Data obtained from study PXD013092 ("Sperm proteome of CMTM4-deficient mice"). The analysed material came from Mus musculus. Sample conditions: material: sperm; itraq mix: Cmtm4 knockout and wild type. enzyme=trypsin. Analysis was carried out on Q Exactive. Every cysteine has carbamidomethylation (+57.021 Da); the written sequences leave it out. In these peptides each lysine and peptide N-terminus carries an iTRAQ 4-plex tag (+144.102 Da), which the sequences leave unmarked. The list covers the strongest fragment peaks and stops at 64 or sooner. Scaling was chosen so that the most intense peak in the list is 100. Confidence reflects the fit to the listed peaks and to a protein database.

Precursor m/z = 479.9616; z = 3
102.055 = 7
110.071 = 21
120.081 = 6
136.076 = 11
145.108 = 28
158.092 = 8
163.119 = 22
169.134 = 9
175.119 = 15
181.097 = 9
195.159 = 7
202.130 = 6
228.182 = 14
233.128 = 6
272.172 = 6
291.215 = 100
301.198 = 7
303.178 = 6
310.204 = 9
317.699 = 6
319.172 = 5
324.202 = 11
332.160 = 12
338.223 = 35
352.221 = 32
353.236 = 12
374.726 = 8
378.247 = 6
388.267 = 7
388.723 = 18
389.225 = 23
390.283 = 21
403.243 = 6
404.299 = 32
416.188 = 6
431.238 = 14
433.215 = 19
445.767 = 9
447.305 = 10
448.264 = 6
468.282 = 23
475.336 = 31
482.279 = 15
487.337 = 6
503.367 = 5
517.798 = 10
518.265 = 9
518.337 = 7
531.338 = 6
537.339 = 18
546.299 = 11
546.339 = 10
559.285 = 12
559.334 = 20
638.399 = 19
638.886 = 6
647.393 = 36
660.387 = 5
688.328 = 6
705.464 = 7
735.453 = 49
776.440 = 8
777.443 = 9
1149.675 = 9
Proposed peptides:
1. GTQKPYALK (0.99)
Mods: only the fixed ones
Chemical formula: C58[13C]9H112N15[15N]3O16
Calculated mass: 1436.8717 Da
Cleavages seen: 8 of 8
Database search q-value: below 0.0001
Neutral mass: 1436.863 Da
Explained peaks:
291.215 y1
404.299 y2
475.336 y3
638.399 y4
735.453 y5
202.130 b1
303.178 b2
431.238 b3
352.221 b4^2+
482.279 b6^2+
517.798 b7^2+
403.243 a3
332.160 internal-PYA
136.076 imm Y
145.108 cleaved tag